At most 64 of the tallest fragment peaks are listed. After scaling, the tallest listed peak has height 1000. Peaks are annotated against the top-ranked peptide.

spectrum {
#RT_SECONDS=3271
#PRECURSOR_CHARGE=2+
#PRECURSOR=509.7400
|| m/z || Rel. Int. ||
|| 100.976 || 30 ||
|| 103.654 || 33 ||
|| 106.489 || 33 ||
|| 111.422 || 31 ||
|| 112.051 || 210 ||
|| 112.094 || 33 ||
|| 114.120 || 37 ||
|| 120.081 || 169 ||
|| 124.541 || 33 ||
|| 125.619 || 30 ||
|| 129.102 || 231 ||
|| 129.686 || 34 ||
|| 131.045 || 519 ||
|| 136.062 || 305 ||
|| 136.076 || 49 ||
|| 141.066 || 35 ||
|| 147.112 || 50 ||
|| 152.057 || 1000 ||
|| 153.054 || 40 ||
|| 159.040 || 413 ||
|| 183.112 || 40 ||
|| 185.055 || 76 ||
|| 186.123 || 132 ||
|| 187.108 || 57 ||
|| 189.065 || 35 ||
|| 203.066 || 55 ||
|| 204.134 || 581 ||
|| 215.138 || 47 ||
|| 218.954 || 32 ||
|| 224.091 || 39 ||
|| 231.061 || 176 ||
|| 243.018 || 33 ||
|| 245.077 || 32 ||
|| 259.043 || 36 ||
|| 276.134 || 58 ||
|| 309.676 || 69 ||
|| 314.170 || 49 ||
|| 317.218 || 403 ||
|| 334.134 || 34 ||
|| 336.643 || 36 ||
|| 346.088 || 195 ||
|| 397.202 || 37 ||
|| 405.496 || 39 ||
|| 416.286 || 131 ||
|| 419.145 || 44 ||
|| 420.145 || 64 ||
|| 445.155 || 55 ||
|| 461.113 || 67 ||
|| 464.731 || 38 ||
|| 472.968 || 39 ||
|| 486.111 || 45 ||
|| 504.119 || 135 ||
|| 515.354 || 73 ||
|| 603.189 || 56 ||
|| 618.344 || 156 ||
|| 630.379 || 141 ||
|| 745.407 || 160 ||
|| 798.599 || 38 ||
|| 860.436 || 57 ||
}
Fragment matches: 147.112 y1+ +K | 204.134 y2+ +G | 317.218 y3+ +I | 416.286 y4+ +V | 515.354 y5+ +V | 630.379 y6+ +D | 745.407 y7+ +D | 860.436 y8+ +D | 159.040 b1+ +[+43.0058]-D | 504.119 b4+ +DDD | 603.189 b5+ +V | 129.102 y1-H2O+ | 186.123 y2-H2O+ | 187.108 y2-NH3+ | 486.111 b4-H2O+ | 131.045 a1+ | 203.066 int DD-CO | 231.061 int DD | 314.170 int DVV | 346.088 int DDD | 445.155 int DDDV
Candidate sequences:
  [+43.0058]-DDDDVVIGK (0.99)
Elemental formula: C41H67N11O19
Error: +3.9 ppm
Order taken from the database: none

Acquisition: organism=Homo sapiens. Metastatic castration resistant prostate cancer tissues obtained at rapid autopsy were profiled by phosphoproteomics and integrated with mutational and transcriptomic data to infer activated kinases and signaling networks per patient. Patient pathway profiles were compared with prostate cancer cell lines such as 22Rv1. Conditions of this sample: method: Q Exactive. Peptides were produced with trypsin as the protease. Fragmentation by HCD.